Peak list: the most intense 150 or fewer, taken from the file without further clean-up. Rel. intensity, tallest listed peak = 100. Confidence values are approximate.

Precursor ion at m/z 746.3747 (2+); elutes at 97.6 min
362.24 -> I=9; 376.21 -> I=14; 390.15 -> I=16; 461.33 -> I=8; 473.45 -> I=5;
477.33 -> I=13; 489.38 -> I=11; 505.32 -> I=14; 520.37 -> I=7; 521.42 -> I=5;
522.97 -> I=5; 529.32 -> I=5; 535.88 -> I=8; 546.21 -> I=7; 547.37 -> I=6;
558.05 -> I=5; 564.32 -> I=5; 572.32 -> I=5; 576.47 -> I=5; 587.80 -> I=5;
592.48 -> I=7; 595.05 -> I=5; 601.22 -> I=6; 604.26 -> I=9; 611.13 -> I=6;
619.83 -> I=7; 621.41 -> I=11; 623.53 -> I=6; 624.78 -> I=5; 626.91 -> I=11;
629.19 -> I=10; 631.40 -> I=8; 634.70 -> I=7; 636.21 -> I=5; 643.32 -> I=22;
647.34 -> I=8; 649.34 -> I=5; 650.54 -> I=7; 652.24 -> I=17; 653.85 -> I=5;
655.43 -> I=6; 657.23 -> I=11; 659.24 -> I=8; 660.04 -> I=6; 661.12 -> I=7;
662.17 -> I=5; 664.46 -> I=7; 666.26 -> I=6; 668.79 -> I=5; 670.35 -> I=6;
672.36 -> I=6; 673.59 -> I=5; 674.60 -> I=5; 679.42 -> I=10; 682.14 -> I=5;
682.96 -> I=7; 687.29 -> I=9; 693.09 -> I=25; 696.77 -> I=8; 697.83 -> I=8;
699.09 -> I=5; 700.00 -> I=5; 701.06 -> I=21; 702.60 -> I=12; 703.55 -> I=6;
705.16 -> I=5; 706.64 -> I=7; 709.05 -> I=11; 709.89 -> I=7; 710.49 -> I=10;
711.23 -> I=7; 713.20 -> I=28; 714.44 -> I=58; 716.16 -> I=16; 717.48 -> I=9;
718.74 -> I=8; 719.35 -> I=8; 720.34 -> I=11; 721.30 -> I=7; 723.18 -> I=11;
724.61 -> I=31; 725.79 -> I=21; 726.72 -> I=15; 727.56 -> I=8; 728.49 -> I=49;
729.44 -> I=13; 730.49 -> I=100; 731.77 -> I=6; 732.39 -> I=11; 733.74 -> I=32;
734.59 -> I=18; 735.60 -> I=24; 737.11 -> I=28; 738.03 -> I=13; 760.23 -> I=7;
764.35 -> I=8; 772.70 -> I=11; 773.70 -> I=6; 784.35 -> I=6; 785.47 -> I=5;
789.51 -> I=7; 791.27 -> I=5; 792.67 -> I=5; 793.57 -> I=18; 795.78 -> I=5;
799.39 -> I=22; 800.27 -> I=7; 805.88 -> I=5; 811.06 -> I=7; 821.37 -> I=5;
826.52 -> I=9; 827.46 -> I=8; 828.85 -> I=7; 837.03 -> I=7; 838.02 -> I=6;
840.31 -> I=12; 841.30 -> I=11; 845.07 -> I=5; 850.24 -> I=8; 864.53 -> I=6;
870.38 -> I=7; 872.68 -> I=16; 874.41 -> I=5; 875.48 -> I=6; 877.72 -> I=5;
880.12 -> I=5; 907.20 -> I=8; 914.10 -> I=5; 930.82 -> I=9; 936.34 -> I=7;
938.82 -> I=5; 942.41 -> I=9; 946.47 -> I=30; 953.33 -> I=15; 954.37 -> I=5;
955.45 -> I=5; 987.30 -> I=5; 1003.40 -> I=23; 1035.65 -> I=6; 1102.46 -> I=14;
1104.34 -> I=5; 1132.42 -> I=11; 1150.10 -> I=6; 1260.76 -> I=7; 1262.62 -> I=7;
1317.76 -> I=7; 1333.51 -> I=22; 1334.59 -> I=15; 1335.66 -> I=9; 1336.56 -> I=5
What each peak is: 546.21: y4, 840.31: y6 +FF, 1003.40: y7 +Y, 1102.46: y8 +V, 390.15: b1 +(+229.16)-C(+57.02), 652.24: b3 +VY, 799.39: b4 +F, 946.47: b5 +F, 1132.42: b6 +W, 362.24: a1, 800.27: b4 iso1
Top candidate: (+229.16)-C(+57.02)VYFFWQGR, 99%
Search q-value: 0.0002; Source protein: Supervillin (SVIL, O95425); Taxon: Homo sapiens; Precursor neutral mass: 1490.735 Da

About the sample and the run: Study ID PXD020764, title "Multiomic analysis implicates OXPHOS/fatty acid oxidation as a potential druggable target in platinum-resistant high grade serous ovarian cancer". The origin of the sample is Homo sapiens. Conditions of this sample: material: cells; health: high grade serous ovarian cancer; extract: acetyl-lysine peptide enrichment (acetylome); multiplexed conditions: cell line pairs (platinum-sensitive and resistant), carboplatin 8 h, 24 h or vehicle, plus bridge channel. Digest: trypsin. Spectra were acquired by CID fragmentation; the instrument was Orbitrap Fusion. Expect fragment mass errors of up to 0.5 m/z.